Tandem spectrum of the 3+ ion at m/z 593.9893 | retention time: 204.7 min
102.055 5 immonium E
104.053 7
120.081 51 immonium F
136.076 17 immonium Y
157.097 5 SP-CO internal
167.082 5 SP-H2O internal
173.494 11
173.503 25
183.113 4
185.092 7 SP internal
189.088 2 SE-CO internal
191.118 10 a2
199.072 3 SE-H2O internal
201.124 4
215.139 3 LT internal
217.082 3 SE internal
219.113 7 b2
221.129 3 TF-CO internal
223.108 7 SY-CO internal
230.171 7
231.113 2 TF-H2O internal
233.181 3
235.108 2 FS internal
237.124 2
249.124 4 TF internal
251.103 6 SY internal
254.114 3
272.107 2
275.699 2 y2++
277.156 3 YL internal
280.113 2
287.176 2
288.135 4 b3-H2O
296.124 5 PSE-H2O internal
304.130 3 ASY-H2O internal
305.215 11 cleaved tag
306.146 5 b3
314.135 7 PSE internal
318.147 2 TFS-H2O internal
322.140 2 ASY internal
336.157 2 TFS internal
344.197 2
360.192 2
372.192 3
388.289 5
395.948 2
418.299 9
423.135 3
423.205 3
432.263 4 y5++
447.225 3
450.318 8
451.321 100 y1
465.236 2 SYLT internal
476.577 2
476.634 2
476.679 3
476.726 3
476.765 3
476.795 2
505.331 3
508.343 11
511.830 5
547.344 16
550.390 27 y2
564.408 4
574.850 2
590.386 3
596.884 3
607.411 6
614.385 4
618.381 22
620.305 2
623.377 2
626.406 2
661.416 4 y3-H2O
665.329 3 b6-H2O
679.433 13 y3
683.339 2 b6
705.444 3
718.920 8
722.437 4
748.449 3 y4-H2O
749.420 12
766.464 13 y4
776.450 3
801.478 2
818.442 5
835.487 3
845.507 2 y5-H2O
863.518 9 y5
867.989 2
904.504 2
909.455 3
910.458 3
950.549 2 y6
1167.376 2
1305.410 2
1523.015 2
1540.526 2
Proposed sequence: FASYLTFSPSEVK[+304.2071], 0.99
Formula: C78[13C]7H127N15[15N]2O24; Theoretical neutral mass: 1778.9415 Da; Matched intensity: 58%; Bond coverage: 9 of 12; Source protein: Delta-1-pyrroline-5-carboxylate synthase (Aldh18a1, Q9Z110); Location: 650-662; Protein's organism: Mus musculus; Observed mass: 1778.946 Da; Stretches of unproven order: F1-A2, Y4-T6

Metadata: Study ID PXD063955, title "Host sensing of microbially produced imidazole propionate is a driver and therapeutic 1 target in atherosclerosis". The analysed material came from Mus musculus. Enzyme: trypsin. Fragmentation by HCD; spectra measured on Orbitrap Fusion.